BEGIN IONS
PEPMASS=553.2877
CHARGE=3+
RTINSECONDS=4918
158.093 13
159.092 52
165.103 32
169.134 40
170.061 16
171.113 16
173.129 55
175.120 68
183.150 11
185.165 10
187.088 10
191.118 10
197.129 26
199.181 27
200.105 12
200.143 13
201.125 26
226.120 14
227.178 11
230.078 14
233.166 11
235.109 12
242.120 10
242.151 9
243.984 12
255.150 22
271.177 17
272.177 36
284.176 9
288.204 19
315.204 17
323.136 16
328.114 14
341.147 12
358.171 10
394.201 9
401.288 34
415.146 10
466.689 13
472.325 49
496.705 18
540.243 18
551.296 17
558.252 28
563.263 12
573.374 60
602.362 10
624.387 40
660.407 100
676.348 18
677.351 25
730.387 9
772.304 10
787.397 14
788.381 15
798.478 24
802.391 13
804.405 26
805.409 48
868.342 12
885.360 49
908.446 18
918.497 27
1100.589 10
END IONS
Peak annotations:
175.120,y1
288.204,y2
401.288,y3
472.325,y4
573.374,y5
660.407,y6
1100.589,y10
558.252,b5
885.360,b8
158.093,y1-NH3
271.177,y2-NH3
540.243,b5-H2O
868.342,b8-NH3
328.114,PDD internal
358.171,DNK internal
415.146,SPDD internal
Proposed peptide: [Acetyl]-ADNKSPDDLSTAILR
Chance of being right: 0.99
PTMs: acetylation on the N-terminus
Formula: C69H116N20O27
Calculated mass: 1656.8319 Da
Error: +5.7 ppm
Bonds covered: 8 of 14
Source protein: vesicle-fusing ATPase (ter94, Q2V0H5)
Precursor neutral mass: 1656.841 Da
Order not fixed by the main ion series: A1-S5, P6-D8

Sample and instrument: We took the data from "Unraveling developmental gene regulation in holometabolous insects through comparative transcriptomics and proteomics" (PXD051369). The specimen is from Bombyx mori. Peptides were generated by digestion with trypsin. Which instrument and fragmentation? Orbitrap Exploris 480 and HCD.